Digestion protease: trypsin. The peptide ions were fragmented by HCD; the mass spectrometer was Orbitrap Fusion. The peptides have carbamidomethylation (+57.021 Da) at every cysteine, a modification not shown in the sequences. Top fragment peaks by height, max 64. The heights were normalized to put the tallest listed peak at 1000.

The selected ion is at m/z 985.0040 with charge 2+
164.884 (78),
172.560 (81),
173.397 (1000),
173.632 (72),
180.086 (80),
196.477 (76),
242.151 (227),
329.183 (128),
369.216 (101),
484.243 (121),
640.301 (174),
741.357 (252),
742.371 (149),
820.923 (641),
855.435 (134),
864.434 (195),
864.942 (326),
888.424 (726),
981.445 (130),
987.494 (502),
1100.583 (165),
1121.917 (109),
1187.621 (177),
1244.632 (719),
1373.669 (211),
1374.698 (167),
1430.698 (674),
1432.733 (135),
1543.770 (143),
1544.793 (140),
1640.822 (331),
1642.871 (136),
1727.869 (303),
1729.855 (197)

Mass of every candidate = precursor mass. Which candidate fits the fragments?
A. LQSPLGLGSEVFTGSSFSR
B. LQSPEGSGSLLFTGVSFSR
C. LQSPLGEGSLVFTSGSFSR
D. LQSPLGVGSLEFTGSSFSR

Candidate C: LQSPLGEGSLVFTSGSFSR. b and y ions with a match: 13 for A, 8 for B, 16 for C and 12 for D.

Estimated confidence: very strong
Assignments: {"640.301": "y6", "741.357": "y7", "888.424": "y8", "987.494": "y9", "1100.583": "y10", "1187.621": "y11", "1244.632": "y12", "1373.669": "y13", "1430.698": "y14", "1543.770": "y15", "1640.822": "y16", "820.923": "y16 2+", "1727.869": "y17", "864.434": "y17 2+", "242.151": "b2", "329.183": "b3", "855.435": "y17-H2O 2+", "864.942": "y17 2+ 13C"}